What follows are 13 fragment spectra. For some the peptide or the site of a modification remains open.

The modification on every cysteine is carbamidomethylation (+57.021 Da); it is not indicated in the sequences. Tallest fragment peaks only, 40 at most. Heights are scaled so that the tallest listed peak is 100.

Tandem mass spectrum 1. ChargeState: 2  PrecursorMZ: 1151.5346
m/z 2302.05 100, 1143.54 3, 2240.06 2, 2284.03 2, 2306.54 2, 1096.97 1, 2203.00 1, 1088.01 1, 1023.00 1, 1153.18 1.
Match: no confident match

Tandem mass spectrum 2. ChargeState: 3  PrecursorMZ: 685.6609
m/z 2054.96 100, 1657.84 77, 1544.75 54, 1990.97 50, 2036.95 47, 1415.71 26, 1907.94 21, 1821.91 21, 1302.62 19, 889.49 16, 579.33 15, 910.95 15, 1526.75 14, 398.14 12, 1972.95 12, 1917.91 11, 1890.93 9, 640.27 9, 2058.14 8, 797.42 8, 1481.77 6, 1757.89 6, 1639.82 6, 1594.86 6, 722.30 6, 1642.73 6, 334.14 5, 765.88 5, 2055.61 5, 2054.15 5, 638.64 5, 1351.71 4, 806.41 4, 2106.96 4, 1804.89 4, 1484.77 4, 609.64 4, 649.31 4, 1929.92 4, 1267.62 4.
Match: M(ox)SYLELM(ox)EHPFFTLHK
Match probability: 90%
Other contenders: -
Backbone bonds with an ion: 7 of 15
From protein: Dual specificity mitogen-activated protein kinase kinase 3 (Map2k3, O09110)
Taxon: Mus musculus
Peak labels:
2054.96 → precursor
1657.84 → y13
1544.75 → y12
1415.71 → y11
1907.94 → y15
1302.62 → y10
889.49 → y7
910.95 → y14²⁺
1526.75 → y12-H2O
398.14 → b3
640.27 → b5
1639.82 → y13-H2O
334.14 → b3-CH4SO
1351.71 → y11-CH4SO

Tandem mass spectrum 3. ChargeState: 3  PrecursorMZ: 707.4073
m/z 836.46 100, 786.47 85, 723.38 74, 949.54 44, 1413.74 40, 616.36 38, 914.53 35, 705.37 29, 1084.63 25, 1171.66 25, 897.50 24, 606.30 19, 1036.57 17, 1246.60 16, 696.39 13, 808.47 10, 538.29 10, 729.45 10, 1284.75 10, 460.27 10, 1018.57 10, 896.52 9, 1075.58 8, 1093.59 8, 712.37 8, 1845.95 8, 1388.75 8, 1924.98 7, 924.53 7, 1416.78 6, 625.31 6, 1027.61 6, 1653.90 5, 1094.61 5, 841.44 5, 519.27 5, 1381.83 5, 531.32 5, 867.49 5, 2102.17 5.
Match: HLQASSVLISGLQGLGVEIAK
Match probability: 99%
Other contenders: -
Backbone bonds with an ion: 10 of 20
Peak labels:
836.46 → b8
786.47 → y8
723.38 → b7
949.54 → b9
616.36 → y6
914.53 → y9
705.37 → b7-H2O
1084.63 → y11
1171.66 → y12
897.50 → y9-NH3
606.30 → b6-H2O
1036.57 → b10
696.39 → b14²⁺
808.47 → a8
729.45 → y7
1284.75 → y13
460.27 → y4
1018.57 → b10-H2O
896.52 → y9-H2O
1075.58 → b11-H2O
1093.59 → b11
1027.61 → y10
519.27 → b5-H2O

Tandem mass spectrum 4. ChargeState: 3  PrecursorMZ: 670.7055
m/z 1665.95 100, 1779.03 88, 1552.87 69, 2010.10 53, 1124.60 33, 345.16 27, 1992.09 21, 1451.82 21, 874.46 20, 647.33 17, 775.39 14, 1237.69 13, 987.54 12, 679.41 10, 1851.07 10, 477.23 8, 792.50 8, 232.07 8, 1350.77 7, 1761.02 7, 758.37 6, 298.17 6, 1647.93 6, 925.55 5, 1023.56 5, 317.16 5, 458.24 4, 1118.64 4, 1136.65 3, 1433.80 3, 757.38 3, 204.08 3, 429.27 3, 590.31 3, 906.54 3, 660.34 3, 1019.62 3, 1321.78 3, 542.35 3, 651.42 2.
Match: CAILTTLIHLVQGLGADSK
Match probability: 99%
Other contenders: -
Backbone bonds with an ion: 14 of 18
From protein: Importin-11 (Ipo11, Q8K2V6)
Taxon: Mus musculus
Peak labels:
1665.95 → y16
1779.03 → y17
1552.87 → y15
2010.10 → precursor
1124.60 → y11
345.16 → b3
1451.82 → y14
874.46 → y9
647.33 → y7
775.39 → y8
1237.69 → y12
987.54 → y10
477.23 → y5
232.07 → b2
1350.77 → y13
1761.02 → y17-H2O
758.37 → y8-NH3
1647.93 → y16-H2O
925.55 → y18²⁺
1023.56 → b9
317.16 → a3
458.24 → b4
1118.64 → b10-H2O
1136.65 → b10
1433.80 → y14-H2O
757.38 → y8-H2O
204.08 → a2
429.27 → internal ILTT
590.31 → y6
660.34 → b6

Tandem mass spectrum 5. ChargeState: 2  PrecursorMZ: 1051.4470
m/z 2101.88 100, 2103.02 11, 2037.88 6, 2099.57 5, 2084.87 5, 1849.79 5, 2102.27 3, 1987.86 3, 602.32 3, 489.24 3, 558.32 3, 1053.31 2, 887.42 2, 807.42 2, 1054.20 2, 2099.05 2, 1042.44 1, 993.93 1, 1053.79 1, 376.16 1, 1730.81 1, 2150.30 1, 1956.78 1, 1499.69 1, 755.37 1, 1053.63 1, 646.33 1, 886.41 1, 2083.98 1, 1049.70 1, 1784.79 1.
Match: DHPESYHSFM(ox)WNNFFK
Match probability: 60%
Other contenders: -
Peak labels:
2101.88 → precursor
1849.79 → y14
1042.44 → precursor-H2O²⁺
993.93 → y15²⁺

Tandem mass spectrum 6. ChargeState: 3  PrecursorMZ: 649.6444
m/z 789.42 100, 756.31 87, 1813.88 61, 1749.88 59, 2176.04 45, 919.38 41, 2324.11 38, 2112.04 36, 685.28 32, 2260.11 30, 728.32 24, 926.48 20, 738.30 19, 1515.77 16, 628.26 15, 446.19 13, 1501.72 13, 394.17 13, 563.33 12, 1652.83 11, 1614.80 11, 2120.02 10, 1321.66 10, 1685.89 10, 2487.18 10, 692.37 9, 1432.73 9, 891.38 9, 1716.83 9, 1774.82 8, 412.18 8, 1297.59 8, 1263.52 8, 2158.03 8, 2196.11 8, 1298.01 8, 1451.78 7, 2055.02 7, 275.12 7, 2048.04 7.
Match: ATCIEMVTSLAYTHHGR
Match probability: 60%
Other contenders: -
Peak labels:
1501.72 → y13
1614.80 → y14
1774.82 → y15

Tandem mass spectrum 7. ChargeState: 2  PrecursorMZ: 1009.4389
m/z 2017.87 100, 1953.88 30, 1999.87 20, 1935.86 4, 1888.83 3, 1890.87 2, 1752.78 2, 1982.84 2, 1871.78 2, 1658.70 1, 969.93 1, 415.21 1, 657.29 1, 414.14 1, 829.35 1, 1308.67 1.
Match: EHM(ox)TTNVFHFTFM(ox)SEK
Match probability: 90%
Other contenders: -
Backbone bonds with an ion: 5 of 15
Peak labels:
2017.87 → precursor
1888.83 → y15
1871.78 → b15
657.29 → y5
414.14 → b3
829.35 → b7

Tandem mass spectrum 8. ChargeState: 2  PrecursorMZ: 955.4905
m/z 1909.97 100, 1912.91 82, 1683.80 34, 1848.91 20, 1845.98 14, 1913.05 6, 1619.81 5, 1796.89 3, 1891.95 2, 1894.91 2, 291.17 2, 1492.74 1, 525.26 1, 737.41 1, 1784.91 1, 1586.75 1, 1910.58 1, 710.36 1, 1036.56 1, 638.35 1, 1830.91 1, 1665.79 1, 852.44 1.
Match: LLPHM(ox)HNIVEYMLQR
Match probability: 85%
Other contenders: -
Backbone bonds with an ion: 4 of 14
From protein: Transportin-1 (Tnpo1, Q8BFY9)
Taxon: Mus musculus
Peak labels:
1909.97 → precursor
1683.80 → y13
1619.81 → y13-CH4SO
1796.89 → y14
1586.75 → y12
710.36 → y5
1665.79 → y13-H2O

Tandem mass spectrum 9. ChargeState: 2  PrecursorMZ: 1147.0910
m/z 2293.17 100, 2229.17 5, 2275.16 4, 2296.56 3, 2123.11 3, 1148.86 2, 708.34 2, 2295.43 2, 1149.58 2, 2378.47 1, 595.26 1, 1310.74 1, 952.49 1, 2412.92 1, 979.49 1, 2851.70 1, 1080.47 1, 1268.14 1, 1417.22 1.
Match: NGHTGQLSAITVFM(ox)LFGGSLAR
Match probability: 60%
Other contenders: -
Peak labels:
2293.17 → precursor
708.34 → b7
595.26 → b6
979.49 → b10

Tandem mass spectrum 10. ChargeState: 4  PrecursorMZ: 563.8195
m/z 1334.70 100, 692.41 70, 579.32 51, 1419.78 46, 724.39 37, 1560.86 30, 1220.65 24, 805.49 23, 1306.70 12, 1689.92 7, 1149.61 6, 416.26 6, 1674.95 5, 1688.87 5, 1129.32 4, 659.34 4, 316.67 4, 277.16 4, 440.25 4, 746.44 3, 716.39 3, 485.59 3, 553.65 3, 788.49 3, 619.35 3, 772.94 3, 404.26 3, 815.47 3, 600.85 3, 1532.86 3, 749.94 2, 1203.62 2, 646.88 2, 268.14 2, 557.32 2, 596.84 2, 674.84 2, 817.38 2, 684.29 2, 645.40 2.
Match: RYQDAIRVFANILLYIQR
Match probability: 90%
Other contenders: -
Backbone bonds with an ion: 7 of 17
From protein: Eukaryotic translation initiation factor 3 subunit L (Eif3l, Q8QZY1)
Taxon: Mus musculus
Peak labels:
1334.70 → b11
692.41 → y5
579.32 → y4
724.39 → b12²⁺
1560.86 → b13
1220.65 → b10
805.49 → y6
1306.70 → a11
1149.61 → b9
416.26 → y3
659.34 → b11-NH3²⁺
277.16 → internal LY
1532.86 → a13
1203.62 → b10-NH3

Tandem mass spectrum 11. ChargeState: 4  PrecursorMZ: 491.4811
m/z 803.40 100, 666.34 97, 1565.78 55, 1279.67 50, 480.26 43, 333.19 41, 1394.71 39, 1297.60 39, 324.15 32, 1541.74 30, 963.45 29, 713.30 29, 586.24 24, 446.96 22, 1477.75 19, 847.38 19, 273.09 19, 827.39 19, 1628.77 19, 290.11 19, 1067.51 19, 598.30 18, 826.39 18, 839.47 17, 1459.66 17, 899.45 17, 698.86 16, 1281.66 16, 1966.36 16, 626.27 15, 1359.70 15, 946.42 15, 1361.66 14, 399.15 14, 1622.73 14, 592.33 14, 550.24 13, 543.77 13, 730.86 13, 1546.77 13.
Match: NGYSM(ox)NHQVIHWFWK
Match probability: 99%
Other contenders: -
Backbone bonds with an ion: 7 of 14
From protein: E3 ubiquitin-protein ligase NEDD4 (Nedd4, P46935)
Taxon: Mus musculus
Peak labels:
803.40 → y5
666.34 → y4
480.26 → y3
333.19 → y2
1394.71 → y10
1297.60 → b11
324.15 → internal HW
1541.74 → y11
1477.75 → y11-CH4SO
1628.77 → y12
899.45 → y6-NH3
399.15 → internal M(ox)NH

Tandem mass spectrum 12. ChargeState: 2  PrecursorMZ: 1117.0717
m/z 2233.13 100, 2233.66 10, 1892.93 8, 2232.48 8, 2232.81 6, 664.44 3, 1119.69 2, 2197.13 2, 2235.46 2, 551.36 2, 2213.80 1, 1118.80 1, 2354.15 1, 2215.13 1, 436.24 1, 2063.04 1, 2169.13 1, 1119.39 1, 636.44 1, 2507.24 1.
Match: VAGLPLISSTYGM(ox)VSAAYTSTK
Match probability: 60%
Other contenders: -
Peak labels:
2233.13 → precursor
1892.93 → y18
664.44 → b7
551.36 → b6
436.24 → y4
2063.04 → y20
636.44 → a7

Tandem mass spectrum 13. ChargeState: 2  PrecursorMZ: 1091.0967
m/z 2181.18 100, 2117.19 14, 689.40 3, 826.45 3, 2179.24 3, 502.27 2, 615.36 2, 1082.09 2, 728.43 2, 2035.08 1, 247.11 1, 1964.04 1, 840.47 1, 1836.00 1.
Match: VM(ox)VGVIILYDHVHPVGAFAK
Match probability: 90%
Other contenders: -
Backbone bonds with an ion: 9 of 19
From protein: CYFIP-related Rac1 interactor B (Cyrib, Q921M7)
Taxon: Mus musculus
Peak labels:
2181.18 → precursor
689.40 → y7
826.45 → y8
502.27 → b5
615.36 → b6
1082.09 → precursor-H2O²⁺
728.43 → b7
2035.08 → b19
247.11 → b2
1964.04 → b18
840.47 → y15²⁺
1836.00 → y17

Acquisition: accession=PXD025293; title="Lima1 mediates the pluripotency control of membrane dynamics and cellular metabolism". Species: Mus musculus. The protease used was trypsin. Which instrument? timsTOF Pro. Peaks come from MaxQuant's processed lists, in which most multiply charged fragments are given as 1+.